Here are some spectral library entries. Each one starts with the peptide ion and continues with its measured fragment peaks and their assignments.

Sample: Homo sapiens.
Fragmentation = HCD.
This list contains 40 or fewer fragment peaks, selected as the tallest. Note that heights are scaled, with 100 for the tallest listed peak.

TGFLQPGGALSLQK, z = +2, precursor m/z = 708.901
120.082  28 [imm(F)]; 159.078  3 [b2]; 233.167  3 [int FL-CO]; 242.152  6 [int LQ]; 261.126  6
261.162  4 [int FL]; 283.142  3 [int QPG]; 306.147  49 [b3]; 388.258  3 [y3]; 389.180  3
391.237  6 [a4]; 394.173  4; 396.228  4 [int LQPG]; 401.221  3 [b4-H2O]; 417.181  4
419.232  13 [b4]; 434.207  2; 435.760  4 [y9(2+)]; 436.259  5; 465.250  5
475.292  8 [y4]; 483.261  4 [int PGGALS]; 490.784  6 [y10-H2O(2+)]; 519.295  3 [a5]; 529.282  5 [b5-H2O]
547.292  6 [b5]; 578.333  3; 588.377  3 [y5]; 596.347  3; 716.436  3 [y7]
724.405  6; 742.415  2; 773.457  7 [y8]; 852.500  4 [y9-H2O]; 853.492  3 [y9-NH3]
870.512  100 [y9]; 980.560  4 [y10-H2O]; 981.547  13 [y10-NH3]; 998.573  4 [y10]; 1111.656  3 [y11]
Confidence: secure